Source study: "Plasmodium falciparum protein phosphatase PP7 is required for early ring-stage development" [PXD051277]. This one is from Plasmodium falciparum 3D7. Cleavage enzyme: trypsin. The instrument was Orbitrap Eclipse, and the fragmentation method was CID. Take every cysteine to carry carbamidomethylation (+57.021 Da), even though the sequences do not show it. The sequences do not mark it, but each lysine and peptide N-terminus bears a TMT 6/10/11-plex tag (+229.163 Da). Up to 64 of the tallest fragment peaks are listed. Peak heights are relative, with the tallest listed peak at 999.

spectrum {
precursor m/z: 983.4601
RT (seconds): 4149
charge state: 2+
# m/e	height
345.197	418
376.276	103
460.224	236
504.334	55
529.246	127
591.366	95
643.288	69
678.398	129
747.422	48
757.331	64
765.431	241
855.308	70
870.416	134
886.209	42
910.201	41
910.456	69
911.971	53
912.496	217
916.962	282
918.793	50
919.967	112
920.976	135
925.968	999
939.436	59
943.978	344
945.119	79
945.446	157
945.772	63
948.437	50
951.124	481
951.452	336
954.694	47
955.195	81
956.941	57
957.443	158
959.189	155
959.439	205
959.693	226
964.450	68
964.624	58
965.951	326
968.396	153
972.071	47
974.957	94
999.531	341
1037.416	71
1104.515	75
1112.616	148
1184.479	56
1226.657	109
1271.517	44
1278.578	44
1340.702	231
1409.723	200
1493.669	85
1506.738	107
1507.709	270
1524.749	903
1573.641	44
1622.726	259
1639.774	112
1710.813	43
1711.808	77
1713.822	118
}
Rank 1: NDS[+79.9663]NNLSFSSSQK, 85%
Molecular formula: C73[13C]8H131N20[15N]2O32P | From protein: Major facilitator superfamily-related transporter, putative (PF3D7_0614300, C6KSY4) | Position in protein: 488-500 | Observed mass: 1964.906 Da
Ion assignments:
376.276  y1
504.334  y2
591.366  y3
678.398  y4
747.422  y5-H2O
765.431  y5
912.496  y6
974.957  precursor-NH3^2+
999.531  y7
1037.416  b7-NH3
1112.616  y8
1184.479  b8-NH3
1226.657  y9
1271.517  b9-NH3
1340.702  y10
1409.723  y11-H3PO4
1507.709  y11
1524.749  y12-H3PO4
1573.641  b12-NH3
1622.726  y12